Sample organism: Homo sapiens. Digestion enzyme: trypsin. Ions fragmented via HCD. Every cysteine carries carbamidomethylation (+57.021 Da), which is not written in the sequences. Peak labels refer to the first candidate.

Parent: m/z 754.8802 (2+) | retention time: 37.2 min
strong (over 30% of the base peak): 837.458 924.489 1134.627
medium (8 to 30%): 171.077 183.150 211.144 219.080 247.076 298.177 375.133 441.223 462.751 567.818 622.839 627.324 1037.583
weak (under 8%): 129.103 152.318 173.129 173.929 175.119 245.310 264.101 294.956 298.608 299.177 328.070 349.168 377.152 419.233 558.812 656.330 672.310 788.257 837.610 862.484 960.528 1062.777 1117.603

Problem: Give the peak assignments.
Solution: y1 +R 175.12; y3 +HE 441.22; y5 +SV 627.32; y7 +PI 837.46; y7++ 419.23; y8 +S 924.49; y8++ 462.75; y9 +L 1037.58; y10 +P 1134.63; y10++ 567.82; b2 +DM 247.08; b3 +Q 375.13; b6 +PLS 672.31; y10-NH3 1117.60; y10-H2O++ 558.81; y11-H2O++ 622.84; a2 219.08; internal PL-CO 183.15; internal PL 211.14; internal PLS 298.18

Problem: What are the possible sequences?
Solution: DMQPLSPISVHER
Match confidence: 0.99

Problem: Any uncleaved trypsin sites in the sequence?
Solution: Count: 0.

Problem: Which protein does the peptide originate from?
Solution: Retinoblastoma-like protein 1 (RBL1, P28749), residues 635 to 647.

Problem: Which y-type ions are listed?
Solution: y1, y3, y5, y7, y8, y9 and y10.

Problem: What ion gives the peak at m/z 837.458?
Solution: m/z 837.458 = y7; the last 7 residues (PISVHER), charge 1+.